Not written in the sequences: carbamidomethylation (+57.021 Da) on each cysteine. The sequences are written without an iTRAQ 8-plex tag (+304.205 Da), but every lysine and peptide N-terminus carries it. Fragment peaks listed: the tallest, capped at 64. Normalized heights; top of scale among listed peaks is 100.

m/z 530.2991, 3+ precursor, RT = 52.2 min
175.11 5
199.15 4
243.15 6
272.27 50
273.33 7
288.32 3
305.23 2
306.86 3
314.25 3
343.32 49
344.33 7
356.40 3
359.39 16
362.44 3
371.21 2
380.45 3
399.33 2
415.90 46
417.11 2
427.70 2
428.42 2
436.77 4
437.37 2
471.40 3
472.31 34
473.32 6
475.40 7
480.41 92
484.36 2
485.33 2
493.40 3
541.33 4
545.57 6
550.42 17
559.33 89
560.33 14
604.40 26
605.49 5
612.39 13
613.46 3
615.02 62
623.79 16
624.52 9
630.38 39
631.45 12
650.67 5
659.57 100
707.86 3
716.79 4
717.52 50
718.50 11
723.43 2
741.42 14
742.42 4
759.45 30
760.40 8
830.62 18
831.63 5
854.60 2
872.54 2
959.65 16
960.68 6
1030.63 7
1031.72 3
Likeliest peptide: GLELLEASEAPR, 0.99
Formula: C62[13C]7H117N18[15N]O23; Theoretical neutral mass: 1587.8775 Da; Error: -1.3 ppm; Intensity explained: 84%; Bond coverage: 11 of 11; Measured neutral mass: 1587.875 Da; Order taken from the database: none
Peak annotations:
175.11: y1
272.27: y2
343.32: y3
359.39: b4^2
362.44: b1
380.45: y7^2
415.90: b5^2
436.77: y8^2
471.40: b6-18^2
472.31: y4
473.32: y4 iso1
475.40: b2
480.41: b6^2
493.40: y9^2
541.33: y5-18
550.42: b8-18^2
559.33: y5
560.33: y5 iso1
604.40: b3
612.39: y6-18
613.46: y6-18 iso1
623.79: b9^2
630.38: y6
631.45: y6 iso1
659.57: b10^2
717.52: b4
718.50: b4 iso1
741.42: y7-18
759.45: y7
760.40: y7 iso1
830.62: b5
831.63: b5 iso1
872.54: y8
959.65: b6
960.68: b6 iso1
1030.63: b7
1031.72: b7 iso1

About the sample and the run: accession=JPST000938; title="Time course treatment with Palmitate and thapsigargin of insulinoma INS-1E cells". Taxonomy: Rattus rattus. Conditions of this sample: material: INS-1E insulinoma cells; strain: INS-1E. Enzyme: trypsin. These are CID spectra acquired on LTQ Orbitrap Velos. Low-resolution MS/MS; allow 0.5 m/z on fragment masses.